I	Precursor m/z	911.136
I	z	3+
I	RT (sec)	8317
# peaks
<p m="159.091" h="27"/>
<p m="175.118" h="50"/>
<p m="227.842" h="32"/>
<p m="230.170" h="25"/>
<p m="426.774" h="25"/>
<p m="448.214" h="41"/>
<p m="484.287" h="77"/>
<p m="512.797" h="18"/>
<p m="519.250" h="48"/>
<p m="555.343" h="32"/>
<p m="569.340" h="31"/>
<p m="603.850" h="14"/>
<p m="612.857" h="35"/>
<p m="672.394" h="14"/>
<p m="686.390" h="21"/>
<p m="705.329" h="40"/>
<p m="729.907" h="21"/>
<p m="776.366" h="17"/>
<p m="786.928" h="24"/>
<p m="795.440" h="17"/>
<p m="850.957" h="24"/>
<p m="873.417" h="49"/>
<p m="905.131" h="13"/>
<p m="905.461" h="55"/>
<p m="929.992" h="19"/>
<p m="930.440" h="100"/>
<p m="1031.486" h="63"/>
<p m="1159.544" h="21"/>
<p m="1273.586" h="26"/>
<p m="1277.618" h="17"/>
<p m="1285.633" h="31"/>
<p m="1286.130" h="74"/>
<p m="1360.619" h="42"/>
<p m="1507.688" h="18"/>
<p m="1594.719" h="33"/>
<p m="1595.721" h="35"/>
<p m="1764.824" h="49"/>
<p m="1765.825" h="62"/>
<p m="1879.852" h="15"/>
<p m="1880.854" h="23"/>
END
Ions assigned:
* 159.091 = imm W
* 175.118 = y_1
* 426.774 = b_2 2+
* 448.214 = y_4
* 484.287 = b_3 2+
* 512.797 = b_4 2+
* 519.250 = y_5
* 569.340 = b_5 2+
* 603.850 = b_6-H2O 2+
* 612.857 = b_6 2+
* 686.390 = b_7 2+
* 705.329 = y_6
* 729.907 = b_8 2+
* 776.366 = y_7
* 786.928 = b_9 2+
* 850.957 = b_10 2+
* 873.417 = y_8
* 905.131 = prec-H2O 3+
* 905.461 = prec-NH3 3+
* 929.992 = b_12 2+
* 930.440 = y_9
* 1031.486 = y_10
* 1159.544 = y_11
* 1273.586 = y_12
* 1360.619 = y_13
* 1507.688 = y_14
* 1594.719 = y_15
* 1595.721 = y_15 iso1
* 1764.824 = y_17
* 1765.825 = y_17 iso1
* 1879.852 = y_18
* 1880.854 = y_18 iso1
Sequence: [TMTpro]-K[TMTpro]DDGISFSNQTGPAWAGSER
P(correct): 99%
PTMs: a TMTpro tag on the N-terminus and a TMTpro tag on K1; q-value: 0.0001; Protein match: Eukaryotic translation initiation factor 2 subunit 2 (EIF2S2, P20042); Protein's organism: Homo sapiens; Precursor neutral mass: 2730.386 Da; Order not shown by the fragments: K1-D2, G17-E19

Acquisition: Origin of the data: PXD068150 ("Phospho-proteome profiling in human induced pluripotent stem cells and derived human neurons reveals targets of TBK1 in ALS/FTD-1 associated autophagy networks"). Source organism: Homo sapiens. Sample conditions: method: TMTpro 18-plex, Orbitrap HCD MS2. Digestion of the proteins employed trypsin. The fragments were produced by HCD.